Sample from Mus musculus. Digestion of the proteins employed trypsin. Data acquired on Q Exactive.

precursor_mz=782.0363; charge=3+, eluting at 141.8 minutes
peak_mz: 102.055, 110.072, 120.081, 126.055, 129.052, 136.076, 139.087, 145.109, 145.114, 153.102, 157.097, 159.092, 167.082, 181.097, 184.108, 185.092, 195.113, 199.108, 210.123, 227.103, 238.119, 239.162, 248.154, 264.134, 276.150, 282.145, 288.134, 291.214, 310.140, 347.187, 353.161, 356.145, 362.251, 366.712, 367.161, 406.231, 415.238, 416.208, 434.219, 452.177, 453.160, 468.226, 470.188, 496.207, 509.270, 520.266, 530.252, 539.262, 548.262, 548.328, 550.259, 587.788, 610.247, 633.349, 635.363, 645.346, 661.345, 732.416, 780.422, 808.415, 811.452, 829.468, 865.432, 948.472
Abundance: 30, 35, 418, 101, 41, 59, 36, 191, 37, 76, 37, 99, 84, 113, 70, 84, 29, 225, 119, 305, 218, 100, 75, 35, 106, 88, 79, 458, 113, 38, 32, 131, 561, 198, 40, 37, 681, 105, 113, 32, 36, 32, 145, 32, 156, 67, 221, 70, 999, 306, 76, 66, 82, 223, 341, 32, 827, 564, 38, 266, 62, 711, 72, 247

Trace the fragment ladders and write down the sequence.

Precursor m/z = 782.0363, charge = 3+, neutral mass = 2343.087 Da.

Beginning at water plus a proton (19.018), read the y ions from the C-terminus:
y1 291.214: +272.196 = K(+144.10)
y2 362.251: +71.037 = A
y3 548.328: +186.077 = W
y4 635.363: +87.035 = S
y5 732.416: +97.053 = P
y6 829.468: +97.052 = P
Final y -> MH+: 1514.63 = residues left unassigned

b ladder from the N-terminus, baseline proton = 1.007:
b1 276.150: +275.143 = M with the terminal +144.10
b2 347.187: +71.037 = A
b3 434.219: +87.032 = S
b4 548.262: +114.043 = N
b5 661.345: +113.083 = L/I
b6 808.415: +147.070 = F
b7 865.432: +57.017 = G

Between the cleavages of b 865.432 and y 829.468, by the precursor mass: 650.20 = residues left unassigned

That gives (itraq4)-MASNLFG(650.20 Da)PPSWAK(itraq4); these steps do not settle the rest. Each L may be isoleucine.

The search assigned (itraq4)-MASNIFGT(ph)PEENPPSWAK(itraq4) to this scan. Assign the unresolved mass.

- T(ph)PEEN: calculated 650.195, observed 650.20
Calculated mass 2343.085 Da; observed 2343.087 Da.

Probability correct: 0.99
Assignments: [(102.055, "immonium E"), (120.081, "immonium F"), (145.109, "cleaved tag"), (157.097, "PS-CO internal"), (159.092, "immonium W"), (167.082, "PS-H2O internal"), (185.092, "PS internal"), (195.113, "PP internal"), (199.108, "PE-CO internal"), (227.103, "PE internal"), (248.154, "a1"), (264.134, "PPS-H2O internal"), (276.150, "b1"), (282.145, "PPS internal"), (291.214, "y1"), (347.187, "b2"), (356.145, "PEE internal"), (362.251, "y2"), (366.712, "y5++"), (415.238, "y6++"), (416.208, "b3-H2O"), (434.219, "b3"), (468.226, "PPSW internal"), (470.188, "PEEN internal"), (520.266, "a4"), (530.252, "b4-H2O"), (539.262, "PPSWA internal"), (548.262, "b4"), (548.328, "y3"), (633.349, "a5"), (635.363, "y4"), (661.345, "b5"), (732.416, "y5"), (780.422, "a6"), (808.415, "b6"), (811.452, "y6-H2O"), (829.468, "y6"), (865.432, "b7"), (948.472, "b8-H3PO4")]